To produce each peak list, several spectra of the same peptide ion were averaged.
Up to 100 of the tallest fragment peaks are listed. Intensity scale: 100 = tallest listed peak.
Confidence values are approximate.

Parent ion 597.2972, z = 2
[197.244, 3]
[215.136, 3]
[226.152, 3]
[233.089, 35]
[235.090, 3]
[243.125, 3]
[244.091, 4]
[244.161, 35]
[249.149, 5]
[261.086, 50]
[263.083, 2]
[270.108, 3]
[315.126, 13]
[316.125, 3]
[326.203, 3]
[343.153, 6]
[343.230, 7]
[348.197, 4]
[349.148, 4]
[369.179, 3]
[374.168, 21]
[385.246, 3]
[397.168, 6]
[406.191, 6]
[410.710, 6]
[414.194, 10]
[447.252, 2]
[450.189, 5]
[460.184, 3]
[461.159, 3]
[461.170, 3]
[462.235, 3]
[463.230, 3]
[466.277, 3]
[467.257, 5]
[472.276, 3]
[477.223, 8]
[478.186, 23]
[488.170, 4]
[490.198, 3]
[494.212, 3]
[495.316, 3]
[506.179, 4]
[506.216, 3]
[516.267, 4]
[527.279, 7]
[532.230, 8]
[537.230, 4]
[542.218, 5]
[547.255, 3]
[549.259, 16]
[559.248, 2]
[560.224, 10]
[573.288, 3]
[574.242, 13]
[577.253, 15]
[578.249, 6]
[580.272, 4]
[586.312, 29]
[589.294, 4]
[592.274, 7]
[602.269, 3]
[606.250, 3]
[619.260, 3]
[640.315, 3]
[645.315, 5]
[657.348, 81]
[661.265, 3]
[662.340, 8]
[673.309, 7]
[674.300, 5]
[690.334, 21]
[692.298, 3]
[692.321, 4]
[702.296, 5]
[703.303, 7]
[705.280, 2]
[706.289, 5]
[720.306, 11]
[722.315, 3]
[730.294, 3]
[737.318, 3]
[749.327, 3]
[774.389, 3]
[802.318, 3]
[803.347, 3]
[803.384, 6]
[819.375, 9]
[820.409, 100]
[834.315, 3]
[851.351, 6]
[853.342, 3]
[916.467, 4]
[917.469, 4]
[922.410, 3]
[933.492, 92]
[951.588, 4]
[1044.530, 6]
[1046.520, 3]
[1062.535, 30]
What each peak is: 226.152 = y2-H2O | 233.089 = a2 | 244.091 = NE internal | 244.161 = y2 | 261.086 = b2 | 315.126 = ANE internal | 316.125 = ANE internal M+1 | 326.203 = y3-NH3 | 343.153 = NEV internal | 343.230 = y3 | 349.148 = YAN internal | 374.168 = b3 | 406.191 = ELY internal | 410.710 = y7(2+) | 414.194 = ANEV internal | 462.235 = LYAN internal | 467.257 = y8(2+) | 472.276 = y4 | 477.223 = ELYA internal | 478.186 = YANE internal | 537.230 = b4 | 586.312 = y5 | 640.315 = y6-NH3 | 657.348 = y6 | 705.280 = b6-NH3 | 722.315 = b6 | 803.384 = y7-NH3 | 820.409 = y7 | 834.315 = b7-NH3 | 851.351 = b7 | 916.467 = y8-NH3 | 917.469 = y8-NH3 M+1 | 933.492 = y8 | 1044.530 = y9-H2O | 1062.535 = y9
Candidate peptides:
  MELYANEVPK	99%
Molecular formula: C53H84N12O17S; Explained intensity: 66%; Bonds covered: 8 of 9; Species: Zea mays

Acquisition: The sample material stems from Zea mays. Method used for fragmentation: CID.